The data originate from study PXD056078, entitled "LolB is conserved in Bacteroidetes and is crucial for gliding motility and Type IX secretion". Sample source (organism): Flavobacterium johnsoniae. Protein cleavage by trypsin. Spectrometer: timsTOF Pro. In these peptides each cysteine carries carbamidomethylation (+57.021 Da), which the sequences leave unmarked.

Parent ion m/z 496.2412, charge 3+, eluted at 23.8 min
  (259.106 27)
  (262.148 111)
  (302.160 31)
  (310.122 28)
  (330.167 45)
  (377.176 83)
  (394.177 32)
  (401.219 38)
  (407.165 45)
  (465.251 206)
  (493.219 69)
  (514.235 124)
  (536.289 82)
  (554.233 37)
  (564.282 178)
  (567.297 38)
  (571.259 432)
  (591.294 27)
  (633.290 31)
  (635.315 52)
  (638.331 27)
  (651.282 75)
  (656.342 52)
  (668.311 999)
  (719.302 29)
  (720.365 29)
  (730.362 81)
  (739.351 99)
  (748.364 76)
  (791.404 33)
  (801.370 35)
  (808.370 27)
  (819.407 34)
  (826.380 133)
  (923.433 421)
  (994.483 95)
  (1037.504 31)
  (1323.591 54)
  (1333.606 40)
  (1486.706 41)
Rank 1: YVT[Dehydrated]FAPSAPGHDSR - 85% or anything else - 15%
Monoisotopic mass: 1485.7001 Da; Error: +1.1 ppm; Explained intensity: 79%; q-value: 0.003; From protein: Cell envelope biogenesis protein OmpA (BKM63_04650, A0A1J7CPQ2); Location: 97-110; Neutral mass: 1485.702 Da
Explained peaks:
262.148 → y2
377.176 → y3
401.219 → int. VT[Dehydrated]FA
407.165 → int. PGHD
514.235 → y4
536.289 → a5
554.233 → y5-NH3
564.282 → b5
571.259 → y5
651.282 → y6-NH3
668.311 → y6
730.362 → b7-H2O
739.351 → y7
748.364 → b7
791.404 → a8
808.370 → y8-H2O
819.407 → b8
826.380 → y8
923.433 → y9
994.483 → y10
1486.706 → prec